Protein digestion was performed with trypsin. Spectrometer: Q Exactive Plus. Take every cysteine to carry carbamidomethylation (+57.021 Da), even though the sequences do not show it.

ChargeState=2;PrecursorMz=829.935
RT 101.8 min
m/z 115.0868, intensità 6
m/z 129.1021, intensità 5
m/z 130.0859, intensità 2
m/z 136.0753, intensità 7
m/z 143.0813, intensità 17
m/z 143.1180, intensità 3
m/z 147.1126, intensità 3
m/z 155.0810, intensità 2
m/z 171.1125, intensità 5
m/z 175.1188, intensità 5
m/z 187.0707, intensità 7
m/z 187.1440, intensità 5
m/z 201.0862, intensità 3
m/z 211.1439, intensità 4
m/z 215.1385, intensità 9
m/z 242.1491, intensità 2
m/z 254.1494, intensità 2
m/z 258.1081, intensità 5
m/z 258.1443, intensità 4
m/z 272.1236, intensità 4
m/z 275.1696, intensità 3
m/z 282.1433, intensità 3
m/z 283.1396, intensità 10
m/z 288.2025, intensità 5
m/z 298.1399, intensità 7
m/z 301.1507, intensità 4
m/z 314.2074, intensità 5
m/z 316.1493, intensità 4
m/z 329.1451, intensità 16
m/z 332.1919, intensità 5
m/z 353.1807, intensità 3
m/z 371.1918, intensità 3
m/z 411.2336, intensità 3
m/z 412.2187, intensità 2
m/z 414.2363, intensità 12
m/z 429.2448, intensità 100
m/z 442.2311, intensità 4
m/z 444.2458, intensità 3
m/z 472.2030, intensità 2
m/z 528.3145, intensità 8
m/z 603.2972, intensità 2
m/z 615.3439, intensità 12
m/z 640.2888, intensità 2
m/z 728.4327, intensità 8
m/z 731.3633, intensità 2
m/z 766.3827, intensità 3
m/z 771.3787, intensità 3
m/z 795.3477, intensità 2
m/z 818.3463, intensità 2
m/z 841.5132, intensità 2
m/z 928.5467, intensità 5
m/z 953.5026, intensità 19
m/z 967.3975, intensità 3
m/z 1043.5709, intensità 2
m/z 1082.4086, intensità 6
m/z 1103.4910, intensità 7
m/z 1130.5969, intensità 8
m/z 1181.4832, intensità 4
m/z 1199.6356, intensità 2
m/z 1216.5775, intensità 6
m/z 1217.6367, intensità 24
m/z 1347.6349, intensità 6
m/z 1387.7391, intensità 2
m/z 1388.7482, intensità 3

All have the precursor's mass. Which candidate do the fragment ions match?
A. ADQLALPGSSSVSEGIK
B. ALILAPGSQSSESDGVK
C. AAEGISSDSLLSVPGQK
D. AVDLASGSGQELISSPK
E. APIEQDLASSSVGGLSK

Selected: C, AAEGISSDSLLSVPGQK. Totals of matched b and y ions: 2 for A, 1 for B, 18 for C, 2 for D and 1 for E.

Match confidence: very high, 99%
Assignments:
ion	m/z
a2+	115.0868
y1-H2O+	129.1021
y1-NH3+	130.0859
b2+	143.0813
internal GI-CO	143.1180
y1+	147.1126
internal PG	155.0810
internal GI	171.1125
internal EG	187.0707
internal AE	201.0862
internal VPG	254.1494
internal AEG	258.1081
y2-NH3+	258.1443
b3+	272.1236
y2+	275.1696
internal PGQ	283.1396
internal DSL-H2O	298.1399
a4+	301.1507
internal DSL	316.1493
b4+	329.1451
y3+	332.1919
internal AEGI	371.1918
y4-H2O+	411.2336
y4-NH3+	412.2187
a5+	414.2363
y4+	429.2448
b5+	442.2311
y5+	528.3145
y6+	615.3439
y7+	728.4327
b9+	818.3463
y8+	841.5132
y9+	928.5467
y10+	1043.5709
y11+	1130.5969
y12-H2O+	1199.6356
y12+	1217.6367
y14+	1387.7391
y14+ 13C	1388.7482
Probably mixed in: TLVMLDEQGEQLER (2+, m/z 830.91): y1+ 175.1188, b2+ 215.1385, b3+ 314.2074, y6+ 731.3633, y9+ 1103.4910, y10+ 1216.5775